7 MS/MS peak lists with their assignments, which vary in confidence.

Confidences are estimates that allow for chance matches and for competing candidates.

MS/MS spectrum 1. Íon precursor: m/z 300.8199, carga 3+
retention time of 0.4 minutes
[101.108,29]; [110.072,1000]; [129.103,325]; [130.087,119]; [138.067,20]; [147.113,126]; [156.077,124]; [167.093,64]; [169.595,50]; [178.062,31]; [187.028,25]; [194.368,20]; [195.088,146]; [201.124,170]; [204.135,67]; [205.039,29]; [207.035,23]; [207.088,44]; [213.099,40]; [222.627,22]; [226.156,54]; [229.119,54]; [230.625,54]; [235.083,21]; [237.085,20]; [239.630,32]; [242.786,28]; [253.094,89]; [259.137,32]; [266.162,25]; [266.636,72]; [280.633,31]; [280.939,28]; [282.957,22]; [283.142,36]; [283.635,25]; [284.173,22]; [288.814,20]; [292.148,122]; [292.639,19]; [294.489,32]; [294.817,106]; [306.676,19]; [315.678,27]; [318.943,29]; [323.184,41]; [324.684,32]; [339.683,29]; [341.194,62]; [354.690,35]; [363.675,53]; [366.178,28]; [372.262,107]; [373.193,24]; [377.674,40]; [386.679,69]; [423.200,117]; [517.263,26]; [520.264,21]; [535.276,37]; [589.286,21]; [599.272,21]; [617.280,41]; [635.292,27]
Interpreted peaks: 147.113 [y1 +K]; 284.173 [y2 +H]; 341.194 [y3 +G]; 239.630 [y4^2 +H]; 535.276 [y5 +G]; 324.684 [y6^2 +L]; 253.094 [b2 +HN(+0.98)]; 366.178 [b3 +L]; 423.200 [b4 +G]; 280.633 [b5^2 +H]; 617.280 [b6 +G]; 377.674 [b7^2 +H]; 129.103 [y1-H2O]; 130.087 [y1-NH3]; 266.162 [y2-H2O]; 323.184 [y3-H2O]; 235.083 [b2-H2O]; 599.272 [b6-H2O]; 589.286 [a6]; 294.817 [parent-H2O^3]; 167.093 [internal-GH-CO]; 195.088 [internal-GH]; 201.124 [internal-N(+0.98)L-CO]; 229.119 [internal-N(+0.98)L]; 101.108 [immonium K]; 110.072 [immonium H]
Peptide call: HN(+0.98)LGHGHK 0.99
Error: +1.9 ppm
Bonds covered: 6 of 7
Precursor neutral mass: 899.438 Da

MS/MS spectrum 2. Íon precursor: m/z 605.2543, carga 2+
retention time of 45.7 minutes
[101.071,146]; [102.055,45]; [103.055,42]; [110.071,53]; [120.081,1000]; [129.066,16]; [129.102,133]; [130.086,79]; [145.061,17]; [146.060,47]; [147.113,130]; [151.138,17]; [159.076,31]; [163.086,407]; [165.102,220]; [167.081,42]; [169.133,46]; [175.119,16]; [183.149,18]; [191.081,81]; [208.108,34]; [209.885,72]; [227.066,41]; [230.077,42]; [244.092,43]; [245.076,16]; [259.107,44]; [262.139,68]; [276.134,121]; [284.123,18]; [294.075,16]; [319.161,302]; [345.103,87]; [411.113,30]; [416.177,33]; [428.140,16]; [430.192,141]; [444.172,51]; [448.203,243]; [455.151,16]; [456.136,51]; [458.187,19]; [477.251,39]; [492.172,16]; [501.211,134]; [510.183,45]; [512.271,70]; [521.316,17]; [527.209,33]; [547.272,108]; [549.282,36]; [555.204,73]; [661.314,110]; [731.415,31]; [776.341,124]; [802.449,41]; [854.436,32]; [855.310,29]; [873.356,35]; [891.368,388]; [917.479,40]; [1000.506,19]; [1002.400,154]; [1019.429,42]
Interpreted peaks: 147.113 [y1 +K]; 262.139 [y2 +D]; 319.161 [y3 +G]; 448.203 [y4 +E]; 547.272 [y5 +V]; 661.314 [y6 +N]; 776.341 [y7 +D]; 891.368 [y8 +D]; 1019.429 [y9 +Q]; 191.081 [b1 +(+43.01)-F]; 129.102 [y1-H2O]; 130.086 [y1-NH3]; 430.192 [y4-H2O]; 873.356 [y8-H2O]; 1002.400 [y9-NH3]; 501.211 [y9-H2O^2]; 163.086 [a1]; 230.077 [internal-DN]; 244.092 [internal-QD]; 345.103 [internal-DDN]; 444.172 [internal-DDNV]; 458.187 [internal-DNVE]; 101.071 [immonium Q]; 102.055 [immonium E]; 120.081 [immonium F]
Peptide call: (+43.01)-FQDDNVEGDK 0.99
Error: -0.4 ppm
Bonds covered: 9 of 9
Precursor neutral mass: 1208.494 Da

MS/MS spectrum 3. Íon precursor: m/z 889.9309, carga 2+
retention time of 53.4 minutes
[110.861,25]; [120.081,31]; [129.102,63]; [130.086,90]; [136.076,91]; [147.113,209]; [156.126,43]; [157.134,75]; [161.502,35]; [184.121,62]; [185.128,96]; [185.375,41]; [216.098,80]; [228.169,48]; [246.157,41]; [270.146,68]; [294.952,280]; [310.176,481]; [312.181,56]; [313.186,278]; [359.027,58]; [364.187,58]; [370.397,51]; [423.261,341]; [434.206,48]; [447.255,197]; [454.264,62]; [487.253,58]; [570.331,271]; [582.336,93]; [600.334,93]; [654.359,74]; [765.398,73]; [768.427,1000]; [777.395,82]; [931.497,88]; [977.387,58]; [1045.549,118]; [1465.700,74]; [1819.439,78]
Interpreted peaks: 147.113 [y1 +K]; 310.176 [y2 +Y]; 423.261 [y3 +L]; 129.102 [y1-H2O]; 130.086 [y1-NH3]; 120.081 [immonium F]; 136.076 [immonium Y]
Peptide call: RVFEMAN(+0.98)YVNMLYK 0.35; else RVFEMANYVN(+0.98)MLYK 0.25; else something else 0.40
Same sequence; the site is what is uncertain.
Precursor neutral mass: 1777.847 Da

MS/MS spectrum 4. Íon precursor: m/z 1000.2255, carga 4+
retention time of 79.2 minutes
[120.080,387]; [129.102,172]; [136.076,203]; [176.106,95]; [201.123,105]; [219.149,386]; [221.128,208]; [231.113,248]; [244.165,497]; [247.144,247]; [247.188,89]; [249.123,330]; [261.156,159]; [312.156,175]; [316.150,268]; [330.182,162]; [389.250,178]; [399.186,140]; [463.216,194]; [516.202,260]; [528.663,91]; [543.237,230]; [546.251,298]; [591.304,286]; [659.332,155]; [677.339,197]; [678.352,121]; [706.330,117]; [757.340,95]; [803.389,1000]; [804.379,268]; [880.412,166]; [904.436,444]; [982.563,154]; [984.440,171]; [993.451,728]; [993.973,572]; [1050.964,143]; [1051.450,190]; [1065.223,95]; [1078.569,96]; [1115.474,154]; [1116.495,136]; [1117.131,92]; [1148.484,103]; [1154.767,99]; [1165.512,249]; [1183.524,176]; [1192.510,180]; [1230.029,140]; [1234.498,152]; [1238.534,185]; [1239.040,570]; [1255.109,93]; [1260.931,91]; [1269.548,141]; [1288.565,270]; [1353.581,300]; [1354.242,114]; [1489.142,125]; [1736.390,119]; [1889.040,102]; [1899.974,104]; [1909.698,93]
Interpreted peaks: 261.156 [y2 +NK]; 389.250 [y3 +K]; 591.304 [y5 +SD]; 706.330 [y6 +D]; 803.389 [y7 +P]; 904.436 [y8 +T]; 880.412 [y16^2]; 249.123 [b2 +FT]; 463.216 [b4 +VD]; 677.339 [b6 +TI]; 129.102 [y1-H2O]; 231.113 [b2-H2O]; 330.182 [b3-H2O]; 546.251 [b5-H2O]; 659.332 [b6-H2O]; 221.128 [a2]; 316.150 [internal-TVD]; 543.237 [internal-PDSDK]; 120.080 [immonium F]
Peptide call: FTVDTISAGQGDVMVFVEDPEGNKEEAQVTPDSDKNK selected as M+1 0.80; else FTVDTISAGQGDVMVFVEDPEGN(+0.98)KEEAQVTPDSDKNK 0.05; else something else 0.15
Precursor neutral mass: 3996.873 Da (M+1 peak)

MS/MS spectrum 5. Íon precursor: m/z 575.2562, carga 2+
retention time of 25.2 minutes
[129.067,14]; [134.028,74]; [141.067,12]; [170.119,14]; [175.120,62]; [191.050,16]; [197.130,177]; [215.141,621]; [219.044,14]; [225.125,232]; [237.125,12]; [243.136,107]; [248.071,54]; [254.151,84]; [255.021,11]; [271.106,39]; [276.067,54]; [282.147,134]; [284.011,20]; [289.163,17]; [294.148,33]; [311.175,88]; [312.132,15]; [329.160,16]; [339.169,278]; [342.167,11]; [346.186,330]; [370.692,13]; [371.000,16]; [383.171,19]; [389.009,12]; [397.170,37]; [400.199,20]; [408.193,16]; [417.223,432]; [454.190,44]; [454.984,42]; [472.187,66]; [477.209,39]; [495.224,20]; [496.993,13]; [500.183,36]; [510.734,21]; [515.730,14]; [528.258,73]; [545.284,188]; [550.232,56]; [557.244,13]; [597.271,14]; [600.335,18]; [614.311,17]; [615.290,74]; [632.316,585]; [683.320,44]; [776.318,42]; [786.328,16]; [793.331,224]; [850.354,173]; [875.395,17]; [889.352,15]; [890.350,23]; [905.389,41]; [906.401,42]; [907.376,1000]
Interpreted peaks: 175.120 [y1 +R]; 289.163 [y2 +N]; 346.186 [y3 +G]; 417.223 [y4 +A]; 793.331 [y7 +C(+57.02)SQ(+0.98)]; 397.170 [y7^2]; 850.354 [y8 +G]; 907.376 [y9 +G]; 454.190 [y9^2]; 510.734 [y10^2 +L]; 243.136 [b2 +EL]; 329.160 [y3-NH3]; 400.199 [y4-NH3]; 615.290 [y6-H2O]; 890.350 [y9-NH3]; 225.125 [b2-H2O]; 282.147 [b3-H2O]; 339.169 [b4-H2O]; 215.141 [a2]; 129.067 [internal-AG]; 248.071 [internal-C(+57.02)S]
Peptide call: ELGGC(+57.02)SQ(+0.98)AGNR 0.99
Error: +8.5 ppm
Bonds covered: 8 of 10
Precursor neutral mass: 1148.498 Da

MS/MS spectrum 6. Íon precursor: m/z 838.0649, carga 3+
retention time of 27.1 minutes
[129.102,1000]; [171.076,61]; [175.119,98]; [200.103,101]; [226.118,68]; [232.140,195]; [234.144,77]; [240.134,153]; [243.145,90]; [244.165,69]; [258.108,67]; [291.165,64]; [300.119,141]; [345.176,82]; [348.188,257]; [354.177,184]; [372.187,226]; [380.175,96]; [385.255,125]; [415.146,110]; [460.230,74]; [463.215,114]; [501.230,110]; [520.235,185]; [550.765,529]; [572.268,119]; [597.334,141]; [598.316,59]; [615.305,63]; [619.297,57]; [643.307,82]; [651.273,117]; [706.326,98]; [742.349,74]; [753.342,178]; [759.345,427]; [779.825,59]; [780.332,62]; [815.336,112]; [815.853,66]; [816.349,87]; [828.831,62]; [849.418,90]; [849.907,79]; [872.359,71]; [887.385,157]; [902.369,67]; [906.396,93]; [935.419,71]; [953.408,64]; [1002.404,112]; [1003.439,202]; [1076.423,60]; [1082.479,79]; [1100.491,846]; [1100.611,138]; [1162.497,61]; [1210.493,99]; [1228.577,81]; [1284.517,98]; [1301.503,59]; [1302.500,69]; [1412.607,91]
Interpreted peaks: 234.144 [y2 +SK]; 291.165 [y3 +G]; 348.188 [y4 +G]; 463.215 [y5 +N(+0.98)]; 520.235 [y6 +G]; 550.765 [y12^2]; 849.418 [y18^2]; 243.145 [b3 +GGK]; 372.187 [b4 +E]; 501.230 [b5 +E]; 572.268 [b6 +A]; 643.307 [b7 +A]; 129.102 [y1-H2O]; 226.118 [b3-NH3]; 354.177 [b4-H2O]; 615.305 [a7]; 200.103 [internal-AAG]; 345.176 [internal-SEK]
Peptide call: GGKEEAAGDGPVSEKPPAESVGN(+0.98)GGSK 0.99
Error: +0.1 ppm
Bonds covered: 12 of 26
Precursor neutral mass: 2511.173 Da

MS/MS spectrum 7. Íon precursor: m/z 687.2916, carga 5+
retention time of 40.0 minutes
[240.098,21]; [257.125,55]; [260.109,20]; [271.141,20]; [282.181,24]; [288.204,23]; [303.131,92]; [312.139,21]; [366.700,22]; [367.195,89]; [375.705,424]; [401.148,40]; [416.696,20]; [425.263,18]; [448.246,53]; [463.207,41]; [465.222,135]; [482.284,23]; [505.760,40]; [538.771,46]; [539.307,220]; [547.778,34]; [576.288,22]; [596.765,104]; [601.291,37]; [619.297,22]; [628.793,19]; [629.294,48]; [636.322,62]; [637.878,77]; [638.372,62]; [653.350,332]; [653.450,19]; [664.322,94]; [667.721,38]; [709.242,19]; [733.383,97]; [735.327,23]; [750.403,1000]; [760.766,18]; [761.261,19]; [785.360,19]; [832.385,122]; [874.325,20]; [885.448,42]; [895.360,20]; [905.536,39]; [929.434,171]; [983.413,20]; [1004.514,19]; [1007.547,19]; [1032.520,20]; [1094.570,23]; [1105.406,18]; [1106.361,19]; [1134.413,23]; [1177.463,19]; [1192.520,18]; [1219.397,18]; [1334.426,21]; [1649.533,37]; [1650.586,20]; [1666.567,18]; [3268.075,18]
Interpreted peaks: 288.204 [y2 +IR]; 425.263 [y3 +H]; 482.284 [y4 +G]; 539.307 [y5 +G]; 653.350 [y6 +N]; 750.403 [y7 +P]; 375.705 [y7^2]; 1007.547 [y10 +SGI]; 1094.570 [y11 +S]; 303.131 [b3 +SNT]; 636.322 [y6-NH3]; 733.383 [y7-NH3]; 367.195 [y7-NH3^2]; 260.109 [internal-MQ]; 401.148 [internal-PMGD]; 463.207 [internal-PNGGH]; 576.288 [internal-PNGGHI]
Peptide call: SNTPMGDKDDDDDDDADEKMQSSGIPNGGHIR 0.90
Error: +3.0 ppm
Bonds covered: 9 of 31
Precursor neutral mass: 3431.422 Da

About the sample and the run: This sample is of Homo sapiens origin. Enzymatic digestion was performed using trypsin. Tandem mass spectra were obtained by HCD.